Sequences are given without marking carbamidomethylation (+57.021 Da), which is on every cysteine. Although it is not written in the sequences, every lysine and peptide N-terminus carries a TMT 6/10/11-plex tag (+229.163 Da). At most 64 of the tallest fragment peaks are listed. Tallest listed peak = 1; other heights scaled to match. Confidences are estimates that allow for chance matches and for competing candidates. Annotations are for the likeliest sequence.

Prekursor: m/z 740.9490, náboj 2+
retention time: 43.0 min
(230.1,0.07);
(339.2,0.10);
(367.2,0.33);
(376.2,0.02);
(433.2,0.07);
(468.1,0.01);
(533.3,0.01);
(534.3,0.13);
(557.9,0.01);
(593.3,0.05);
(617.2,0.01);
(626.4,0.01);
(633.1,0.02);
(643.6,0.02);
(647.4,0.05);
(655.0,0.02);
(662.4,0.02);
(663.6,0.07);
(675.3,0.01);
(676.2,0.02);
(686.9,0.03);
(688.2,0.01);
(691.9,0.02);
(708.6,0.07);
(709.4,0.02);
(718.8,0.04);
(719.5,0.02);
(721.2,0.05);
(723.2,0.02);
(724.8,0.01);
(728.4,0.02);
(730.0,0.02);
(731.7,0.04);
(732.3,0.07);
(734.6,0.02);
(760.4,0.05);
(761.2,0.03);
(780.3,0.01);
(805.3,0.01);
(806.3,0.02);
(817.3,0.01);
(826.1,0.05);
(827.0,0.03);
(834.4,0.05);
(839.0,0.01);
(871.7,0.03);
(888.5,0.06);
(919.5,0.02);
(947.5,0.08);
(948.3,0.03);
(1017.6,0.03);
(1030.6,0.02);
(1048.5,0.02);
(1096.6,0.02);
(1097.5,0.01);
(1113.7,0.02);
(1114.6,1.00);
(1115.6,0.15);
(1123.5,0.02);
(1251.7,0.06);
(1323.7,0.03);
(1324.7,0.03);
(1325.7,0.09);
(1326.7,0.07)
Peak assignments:
a1: 339.2
b1: 367.2
y1: 376.2
y2: 433.2
y3: 534.3
b3: 593.3
y4: 647.4
y5: 760.4
y5 isotope: 761.2
b5: 834.4
y6: 888.5
b6: 947.5
b6 isotope: 948.3
y7: 1017.6
b7-H2O: 1030.6
b7: 1048.5
y8: 1114.6
y8 isotope: 1115.6
Peptide call: HPEQLITGK (99%)
PTMs: only the fixed ones
Formula: C61[13C]8H115N15[15N]2O18
Calculated mass: 1479.8815 Da
Precursor mass error: +1.3 ppm
Intensity explained: 63%
Bond coverage: 8 of 8
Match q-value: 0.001
Peptide ends: one end was not made by the enzyme
Order not shown by the fragments: none

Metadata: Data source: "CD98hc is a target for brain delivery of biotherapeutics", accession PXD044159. Species of origin: Homo sapiens. For digestion, trypsin was used. Acquired on Orbitrap Fusion with CID. Fragments were measured at unit resolution, so match them within 0.5 m/z.